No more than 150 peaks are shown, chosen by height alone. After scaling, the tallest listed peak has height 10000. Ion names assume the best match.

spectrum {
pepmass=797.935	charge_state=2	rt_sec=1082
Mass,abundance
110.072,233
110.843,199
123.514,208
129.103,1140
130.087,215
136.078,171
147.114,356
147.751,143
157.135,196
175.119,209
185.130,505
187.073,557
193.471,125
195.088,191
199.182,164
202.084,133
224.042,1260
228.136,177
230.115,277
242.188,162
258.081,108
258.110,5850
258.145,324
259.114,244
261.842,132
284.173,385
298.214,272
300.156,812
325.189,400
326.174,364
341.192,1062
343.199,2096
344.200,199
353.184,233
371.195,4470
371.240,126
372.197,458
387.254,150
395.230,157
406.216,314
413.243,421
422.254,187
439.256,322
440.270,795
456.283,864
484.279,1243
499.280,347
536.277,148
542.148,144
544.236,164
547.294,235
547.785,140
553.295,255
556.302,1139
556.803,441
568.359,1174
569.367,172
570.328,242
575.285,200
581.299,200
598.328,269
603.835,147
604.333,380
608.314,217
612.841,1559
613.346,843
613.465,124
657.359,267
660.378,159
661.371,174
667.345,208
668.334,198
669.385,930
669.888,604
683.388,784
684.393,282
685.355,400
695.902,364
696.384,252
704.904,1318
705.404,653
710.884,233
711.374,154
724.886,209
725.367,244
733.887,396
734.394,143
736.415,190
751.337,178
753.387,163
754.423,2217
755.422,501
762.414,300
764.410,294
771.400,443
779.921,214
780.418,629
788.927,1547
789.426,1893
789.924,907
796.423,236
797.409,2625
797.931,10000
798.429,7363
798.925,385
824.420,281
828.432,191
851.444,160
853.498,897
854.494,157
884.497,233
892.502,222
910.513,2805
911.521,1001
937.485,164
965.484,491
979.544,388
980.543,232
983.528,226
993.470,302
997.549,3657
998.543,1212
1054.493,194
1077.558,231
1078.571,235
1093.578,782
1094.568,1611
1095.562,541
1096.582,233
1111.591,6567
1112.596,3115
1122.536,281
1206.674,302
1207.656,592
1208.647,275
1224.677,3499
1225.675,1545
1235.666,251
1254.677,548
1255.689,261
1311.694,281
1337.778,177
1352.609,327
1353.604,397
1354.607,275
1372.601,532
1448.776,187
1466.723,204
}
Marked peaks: 147.114 is y1 +K; 284.173 is y2 +H; 341.192 is y3 +G; 440.270 is y4 +V; 568.359 is y5 +K; 683.388 is y6 +D; 754.423 is y7 +A; 853.498 is y8 +V; 910.513 is y9 +G; 997.549 is y10 +S; 499.280 is y10 2+; 1111.591 is y11 +N; 556.302 is y11 2+; 1224.677 is y12 +L; 612.841 is y12 2+; 1337.778 is y13 +L; 669.385 is y13 2+; 704.904 is y14 2+ +A; 762.414 is y15 2+ +D; 187.073 is b2 +AD; 258.110 is b3 +A; 371.195 is b4 +L; 484.279 is b5 +L; 598.328 is b6 +N; 685.355 is b7 +S; 1254.677 is b13; 1311.694 is b14 +G; 1448.776 is b15 +H; 724.886 is b15 2+; 129.103 is y1-H2O; 130.087 is y1-NH3; 422.254 is y4-H2O; 736.415 is y7-H2O; 892.502 is y9-H2O; 979.544 is y10-H2O; 1093.578 is y11-H2O; 1094.568 is y11-NH3; 547.294 is y11-H2O 2+; 547.785 is y11-NH3 2+; 1206.674 is y12-H2O; 1207.656 is y12-NH3; 603.835 is y12-H2O 2+; 604.333 is y12-NH3 2+; 660.378 is y13-H2O 2+; 695.902 is y14-H2O 2+; 696.384 is y14-NH3 2+; 353.184 is b4-H2O; 581.299 is b6-NH3; 667.345 is b7-H2O; 668.334 is b7-NH3; 824.420 is b9-NH3; 230.115 is a3; 343.199 is a4; 456.283 is a5; 570.328 is a6; 657.359 is a7; 788.927 is precursor-H2O 2+; 789.426 is precursor-NH3 2+; 797.931 is precursor 2+; 157.135 is int. AL-CO; 185.130 is int. AL; 195.088 is int. GH; 202.084 is int. NS; 228.136 is int. LN; 298.214 is int. ALL; 300.156 is int. DAL; 413.243 is int. DALL; 110.072 is imm H; 259.114 is b3 isotope; 344.200 is a4 isotope; 372.197 is b4 isotope; 556.803 is y11 2+ isotope; 569.367 is y5 isotope; 613.346 is y12 2+ isotope; 669.888 is y13 2+ isotope; 684.393 is y6 isotope; 705.404 is y14 2+ isotope; 755.422 is y7 isotope; 789.924 is precursor-NH3 2+ isotope; 798.429 is precursor 2+ isotope; 798.925 is precursor 2+ 2nd isotope; 854.494 is y8 isotope; 911.521 is y9 isotope; 980.543 is y10-H2O isotope; 1112.596 is y11 isotope; 1225.675 is y12 isotope; 1255.689 is b13 isotope
Rank 1: ADALLNSGVADKVGHK
Conf.: 0.99
Mods: none
Chemical formula: C68H115N21O23
Theoretical neutral mass: 1593.8475 Da
Cleavages seen: 15 of 15

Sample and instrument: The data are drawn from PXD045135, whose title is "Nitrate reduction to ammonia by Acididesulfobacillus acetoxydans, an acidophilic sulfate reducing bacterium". Organism: Acididesulfobacillus acetoxydans. Sample conditions: strain: DSM 29876; material: cells; medium: anoxic basal medium with glycerol and yeast extract; time: mid-exponential phase; treatment: nitrate as electron acceptor (20 mM nitrate). enzyme=trypsin. Acquisition: HCD on Orbitrap Exploris 480.